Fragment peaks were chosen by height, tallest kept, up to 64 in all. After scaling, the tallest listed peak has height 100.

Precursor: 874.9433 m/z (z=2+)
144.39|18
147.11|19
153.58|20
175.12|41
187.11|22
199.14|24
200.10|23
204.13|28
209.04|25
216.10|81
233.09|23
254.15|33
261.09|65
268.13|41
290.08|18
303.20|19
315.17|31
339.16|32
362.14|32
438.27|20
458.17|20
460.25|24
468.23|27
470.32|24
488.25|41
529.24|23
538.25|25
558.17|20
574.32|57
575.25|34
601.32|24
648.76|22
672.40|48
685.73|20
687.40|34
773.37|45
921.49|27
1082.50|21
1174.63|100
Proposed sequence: METNVPGVYAIGDVVGK
ID confidence: 0.99
Lower-ranked matches: none
Chemical formula: C77H125N19O25S | Calculated monoisotopic mass: 1747.8815 Da | Error: -5.4 ppm | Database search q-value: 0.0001 | From protein: Dihydrolipoyl dehydrogenase (lpd, A0A0K2GBB3) | Position in protein: 297-313 | Species: Nitrospira moscoviensis
Assignments:
y1: 147.11
y2-NH3: 187.11
y2: 204.13
a2: 233.09
internal-VPG: 254.15
b2: 261.09
y3: 303.20
internal-TNV: 315.17
b3: 362.14
b4-H2O: 458.17
internal-PGVYA: 488.25
y6: 574.32
b5: 575.25
y7: 687.40
y9: 921.49
y12: 1174.63

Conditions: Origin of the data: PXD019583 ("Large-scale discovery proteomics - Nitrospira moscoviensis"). The sample was prepared from Nitrospira moscoviensis. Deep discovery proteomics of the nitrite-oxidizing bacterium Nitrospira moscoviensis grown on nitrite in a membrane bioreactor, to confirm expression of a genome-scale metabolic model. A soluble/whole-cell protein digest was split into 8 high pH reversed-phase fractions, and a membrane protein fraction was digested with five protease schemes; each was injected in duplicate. Recorded for this sample: run type: fraction series; strain: M-1; genome: NZ_CP011801.1; material: cells; medium: NOB mineral salts medium with nitrite; setting: membrane bioreactor, steady state; extract: soluble protein fraction, high pH reversed-phase fractionated; fraction: high pH fraction 4. Protease used: trypsin. Instrument = Q Exactive.